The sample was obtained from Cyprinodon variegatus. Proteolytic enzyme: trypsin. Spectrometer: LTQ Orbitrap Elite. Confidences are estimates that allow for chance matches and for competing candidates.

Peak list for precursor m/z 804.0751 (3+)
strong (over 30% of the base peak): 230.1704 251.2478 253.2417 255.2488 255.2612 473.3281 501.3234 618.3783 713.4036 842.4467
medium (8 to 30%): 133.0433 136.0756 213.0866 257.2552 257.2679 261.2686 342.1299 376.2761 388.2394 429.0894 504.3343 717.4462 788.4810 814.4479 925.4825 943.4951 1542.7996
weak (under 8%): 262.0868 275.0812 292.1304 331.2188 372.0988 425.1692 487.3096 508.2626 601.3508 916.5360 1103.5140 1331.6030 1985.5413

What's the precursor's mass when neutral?
2409.203 Da, from (m/z − 1.00728) × 3.

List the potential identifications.
[TMT6plex]-TGIPDETC[Carbamidomethyl]NNYQAVNQK[TMT6plex]
Posterior probability: 99%
Lower-ranked matches: -

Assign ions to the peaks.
{"C(cam) immonium": 133.0433, "Y immonium": 136.0756, "int. PD": 213.0866, "intact tag": 230.1704, "int. TC[Carbamidomethyl]": 262.0868, "int. C[Carbamidomethyl]N": 275.0812, "int. YQ": 292.1304, "b_1": 331.2188, "int. PDE": 342.1299, "y_1": 376.2761, "b_2": 388.2394, "a_3": 473.3281, "y_2-NH3": 487.3096, "b_3": 501.3234, "y_2": 504.3343, "y_3-NH3": 601.3508, "y_3": 618.3783, "b_5": 713.4036, "y_4": 717.4462, "y_5": 788.4810, "a_6": 814.4479, "b_6": 842.4467, "y_6": 916.5360, "b_7-H2O": 925.4825, "b_7": 943.4951, "b_10": 1331.6030}

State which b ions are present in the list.
b1, b2, b3, b5, b6, b7 and b10.

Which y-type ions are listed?
y1, y2, y3, y4, y5 and y6.